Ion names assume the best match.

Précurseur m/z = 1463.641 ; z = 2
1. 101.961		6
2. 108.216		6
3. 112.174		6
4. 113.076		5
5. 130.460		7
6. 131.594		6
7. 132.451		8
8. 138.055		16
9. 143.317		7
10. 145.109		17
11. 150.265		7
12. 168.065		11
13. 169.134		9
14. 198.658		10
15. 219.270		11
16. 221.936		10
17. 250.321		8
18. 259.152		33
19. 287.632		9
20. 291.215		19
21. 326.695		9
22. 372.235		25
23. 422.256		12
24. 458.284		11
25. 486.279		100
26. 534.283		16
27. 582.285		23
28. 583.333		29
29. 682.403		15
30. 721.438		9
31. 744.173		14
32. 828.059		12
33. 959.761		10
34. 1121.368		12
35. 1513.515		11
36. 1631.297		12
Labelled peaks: 291.215 -> y1 +K(itraq4) | 422.256 -> y2 +M | 582.285 -> y3 +C(cam) | 259.152 -> b1 +(itraq4)-N | 372.235 -> b2 +L | 486.279 -> b3 +N | 583.333 -> b4 +P | 682.403 -> b5 +V | 458.284 -> a3 | 145.109 -> whole tag
Top hit: (itraq4)-NLNPVC(cam)GTDM(ox)NTYSNEC(cam)TLC(cam)MK(itraq4) (90%)
Theoretical neutral mass: 2925.2679 Da | Explained intensity: 53% | Organism: Mus musculus | Measured neutral mass: 2925.267 Da | Order not shown by the fragments: C6-L19

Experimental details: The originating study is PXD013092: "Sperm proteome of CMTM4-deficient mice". Sample: Mus musculus. The peptides result from digestion with trypsin. Instrument: Q Exactive.